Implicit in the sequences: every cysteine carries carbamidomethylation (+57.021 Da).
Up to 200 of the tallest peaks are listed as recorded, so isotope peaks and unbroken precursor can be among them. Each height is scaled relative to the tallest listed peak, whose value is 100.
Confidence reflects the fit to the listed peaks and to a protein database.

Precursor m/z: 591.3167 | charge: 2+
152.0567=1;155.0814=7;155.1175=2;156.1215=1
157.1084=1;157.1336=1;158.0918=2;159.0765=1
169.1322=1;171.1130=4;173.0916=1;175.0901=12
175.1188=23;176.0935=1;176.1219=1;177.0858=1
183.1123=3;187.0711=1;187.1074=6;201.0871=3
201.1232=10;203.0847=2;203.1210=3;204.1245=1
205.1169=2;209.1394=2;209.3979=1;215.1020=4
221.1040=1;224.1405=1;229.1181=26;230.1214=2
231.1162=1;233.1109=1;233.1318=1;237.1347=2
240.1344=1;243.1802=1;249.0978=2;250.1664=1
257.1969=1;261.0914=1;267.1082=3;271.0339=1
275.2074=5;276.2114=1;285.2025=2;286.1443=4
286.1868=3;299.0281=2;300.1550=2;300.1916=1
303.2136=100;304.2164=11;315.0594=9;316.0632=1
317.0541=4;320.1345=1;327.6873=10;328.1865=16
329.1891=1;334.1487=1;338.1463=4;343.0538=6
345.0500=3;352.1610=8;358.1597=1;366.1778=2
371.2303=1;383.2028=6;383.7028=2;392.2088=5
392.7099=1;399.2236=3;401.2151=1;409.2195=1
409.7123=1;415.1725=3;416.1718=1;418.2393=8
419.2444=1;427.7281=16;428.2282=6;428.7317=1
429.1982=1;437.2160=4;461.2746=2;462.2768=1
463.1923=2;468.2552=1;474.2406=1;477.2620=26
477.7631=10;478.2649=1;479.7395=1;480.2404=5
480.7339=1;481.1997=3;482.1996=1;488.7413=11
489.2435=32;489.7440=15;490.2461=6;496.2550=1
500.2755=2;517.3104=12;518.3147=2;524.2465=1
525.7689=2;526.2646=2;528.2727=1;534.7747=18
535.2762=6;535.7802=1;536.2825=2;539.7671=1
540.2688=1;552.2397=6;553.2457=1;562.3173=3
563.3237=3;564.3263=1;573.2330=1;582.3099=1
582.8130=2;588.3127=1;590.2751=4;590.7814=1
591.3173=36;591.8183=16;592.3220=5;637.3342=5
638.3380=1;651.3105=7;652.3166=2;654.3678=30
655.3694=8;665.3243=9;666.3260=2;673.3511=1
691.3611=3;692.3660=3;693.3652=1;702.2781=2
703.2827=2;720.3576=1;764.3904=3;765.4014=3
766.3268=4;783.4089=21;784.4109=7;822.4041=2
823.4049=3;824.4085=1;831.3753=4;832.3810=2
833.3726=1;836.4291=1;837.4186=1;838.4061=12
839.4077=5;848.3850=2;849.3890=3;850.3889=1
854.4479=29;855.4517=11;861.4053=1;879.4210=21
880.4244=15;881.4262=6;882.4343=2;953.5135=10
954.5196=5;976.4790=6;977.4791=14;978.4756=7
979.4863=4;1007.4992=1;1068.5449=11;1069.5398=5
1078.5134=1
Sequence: IDVAEHVDKR
Estimated probability: 99%
PTMs: none | Chemical formula: C50H84N16O17 | Backbone bonds with an ion: 9 of 9 | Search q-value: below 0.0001 | Protein's organism: Ruegeria pomeroyi | Observed mass: 1180.619 Da
Interpreted peaks: 157.1084 [y1-H2O]; 158.0918 [y1-NH3]; 171.1130 [internal VA]; 173.0916 [internal AE-CO]; 175.1188 [y1]; 176.1219 [y1 M+1]; 187.1074 [internal DV-CO]; 201.0871 [internal AE]; 201.1232 [a2]; 209.1394 [internal HV-CO]; 215.1020 [internal DV]; 229.1181 [b2]; 230.1214 [b2 M+1]; 237.1347 [internal HV]; 249.0978 [internal EH-H2O]; 267.1082 [internal EH]; 285.2025 [y2-H2O]; 286.1868 [y2-NH3]; 300.1550 [internal VAE]; 300.1916 [a3]; 303.2136 [y2]; 304.2164 [y2 M+1]; 320.1345 [internal AEH-H2O]; 327.6873 [y5²⁺]; 328.1865 [b3]; 329.1891 [b3 M+1]; 338.1463 [internal AEH]; 352.1610 [internal HVD]; 366.1778 [internal EHV]; 371.2303 [a4]; 383.2028 [y6-H2O²⁺]; 383.7028 [y6-H2O²⁺ M+1]; 392.2088 [y6²⁺]; 392.7099 [y6²⁺ M+1]; 399.2236 [b4]; 401.2151 [y3-NH3]; 418.2393 [y3]; 419.2444 [y3 M+1]; 427.7281 [y7²⁺]; 428.2282 [y7²⁺ M+1]; 428.7317 [y7²⁺ M+2]; 437.2160 [internal VAEH]; 468.2552 [y8-H2O²⁺]; 477.2620 [y8²⁺]; 477.7631 [y8²⁺ M+1]; 478.2649 [y8²⁺ M+2]; 517.3104 [y4]; 518.3147 [y4 M+1]; 525.7689 [y9-H2O²⁺]; 526.2646 [y9-NH3²⁺]; 534.7747 [y9²⁺]; 535.2762 [y9²⁺ M+1]; 535.7802 [y9²⁺ M+2]; 582.3099 [parent-H2O²⁺]; 591.3173 [parent²⁺]; 591.8183 [parent²⁺ M+1]; 592.3220 [parent²⁺ M+2]; 637.3342 [a6]; 638.3380 [a6 M+1]; 654.3678 [y5]; 655.3694 [y5 M+1]; 665.3243 [b6]; 666.3260 [b6 M+1]; 764.3904 [b7]; 783.4089 [y6]; 784.4109 [y6 M+1]; 836.4291 [y7-H2O]; 837.4186 [y7-NH3]; 854.4479 [y7]; 855.4517 [y7 M+1]; 861.4053 [b8-H2O]; 879.4210 [b8]; 880.4244 [b8 M+1]; 881.4262 [b8 M+2]; 882.4343 [b8 M+3]; 953.5135 [y8]; 954.5196 [y8 M+1]; 1068.5449 [y9]; 1069.5398 [y9 M+1]

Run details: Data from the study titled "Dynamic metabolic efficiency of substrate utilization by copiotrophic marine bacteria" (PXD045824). The study's record names Alteromonas macleodii and Ruegeria pomeroyi DSS-3. Conditions of this sample: strain: DSS-3; material: cells; medium: acetate. enzyme=trypsin. Instrument for these spectra: Orbitrap Fusion.